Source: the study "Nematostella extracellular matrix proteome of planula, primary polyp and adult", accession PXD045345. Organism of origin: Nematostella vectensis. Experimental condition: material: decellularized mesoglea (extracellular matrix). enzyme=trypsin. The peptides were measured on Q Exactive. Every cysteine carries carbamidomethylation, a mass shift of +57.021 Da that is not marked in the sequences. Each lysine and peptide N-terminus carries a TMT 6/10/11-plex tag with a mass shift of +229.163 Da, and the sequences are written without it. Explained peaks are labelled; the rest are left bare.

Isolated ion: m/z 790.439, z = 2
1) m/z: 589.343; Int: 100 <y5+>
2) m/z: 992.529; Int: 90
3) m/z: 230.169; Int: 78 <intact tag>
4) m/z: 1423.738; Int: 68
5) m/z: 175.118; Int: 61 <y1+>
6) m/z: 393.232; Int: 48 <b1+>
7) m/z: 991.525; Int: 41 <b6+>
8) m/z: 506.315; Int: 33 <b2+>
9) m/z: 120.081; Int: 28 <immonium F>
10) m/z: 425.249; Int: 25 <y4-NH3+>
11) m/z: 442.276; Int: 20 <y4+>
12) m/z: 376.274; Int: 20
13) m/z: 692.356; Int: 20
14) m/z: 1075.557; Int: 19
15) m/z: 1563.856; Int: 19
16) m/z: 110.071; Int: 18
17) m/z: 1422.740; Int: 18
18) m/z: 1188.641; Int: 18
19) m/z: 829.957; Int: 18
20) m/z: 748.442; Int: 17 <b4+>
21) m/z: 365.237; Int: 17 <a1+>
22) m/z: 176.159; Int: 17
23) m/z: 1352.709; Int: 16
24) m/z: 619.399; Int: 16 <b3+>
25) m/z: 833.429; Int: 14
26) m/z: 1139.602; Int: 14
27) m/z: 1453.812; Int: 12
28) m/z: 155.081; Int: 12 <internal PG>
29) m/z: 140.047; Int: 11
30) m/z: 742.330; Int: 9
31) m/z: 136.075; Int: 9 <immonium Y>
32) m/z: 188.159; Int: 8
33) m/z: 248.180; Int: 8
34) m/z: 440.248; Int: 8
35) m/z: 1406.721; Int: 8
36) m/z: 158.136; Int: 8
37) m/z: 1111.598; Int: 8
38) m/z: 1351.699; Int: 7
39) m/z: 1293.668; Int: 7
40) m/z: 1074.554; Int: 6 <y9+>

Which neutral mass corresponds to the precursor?
Applying (m/z − 1.00728) × 2 yields 1578.863 Da.

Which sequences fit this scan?
1. YLLEQDFPGIR, almost certain, 99%

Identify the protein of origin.
Uncharacterized protein (NEMVEDRAFT_v1g158412, A7RGP8), residues 77 to 87.

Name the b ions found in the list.
b1, b2, b3, b4 and b6.

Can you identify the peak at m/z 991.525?
The peak at m/z 991.525 is assigned to b6+, which represents the first 6 residues (YLLEQD), charge 1+.